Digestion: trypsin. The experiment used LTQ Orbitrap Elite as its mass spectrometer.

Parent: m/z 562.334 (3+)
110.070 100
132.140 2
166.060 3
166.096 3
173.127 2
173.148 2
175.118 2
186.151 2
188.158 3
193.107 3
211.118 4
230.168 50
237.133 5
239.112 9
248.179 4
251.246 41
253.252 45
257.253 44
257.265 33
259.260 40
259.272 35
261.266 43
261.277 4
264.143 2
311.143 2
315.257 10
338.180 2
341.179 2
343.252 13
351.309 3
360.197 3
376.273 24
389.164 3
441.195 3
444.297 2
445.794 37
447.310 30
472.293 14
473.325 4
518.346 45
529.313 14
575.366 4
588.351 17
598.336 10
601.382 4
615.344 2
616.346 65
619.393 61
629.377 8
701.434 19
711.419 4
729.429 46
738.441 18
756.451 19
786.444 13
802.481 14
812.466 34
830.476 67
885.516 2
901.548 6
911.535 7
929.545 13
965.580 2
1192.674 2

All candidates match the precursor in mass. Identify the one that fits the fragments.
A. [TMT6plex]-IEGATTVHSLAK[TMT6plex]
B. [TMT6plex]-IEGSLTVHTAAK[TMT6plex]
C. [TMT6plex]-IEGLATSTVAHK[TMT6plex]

B = [TMT6plex]-IEGSLTVHTAAK[TMT6plex]. b and y ions that find a matching peak: 5 for A, 12 for B and 4 for C.

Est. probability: 99%
Fragment matches: Imm-H 110.070; int. HT-CO 211.118; whole tag 230.168; int. VH 237.133; int. HT 239.112; a(1) 315.257; int. TVH 338.180; b(1) 343.252; y(1) 376.273; a(2) 444.297; y(2) 447.310; b(2) 472.293; y(3) 518.346; b(3) 529.313; a(4) 588.351; b(4)-H2O 598.336; y(4)-H2O 601.382; b(4) 616.346; y(4) 619.393; a(5) 701.434; b(5)-H2O 711.419; b(5) 729.429; y(5)-H2O 738.441; y(5) 756.451; a(6) 802.481; b(6)-H2O 812.466; b(6) 830.476; a(7) 901.548; b(7)-H2O 911.535; b(7) 929.545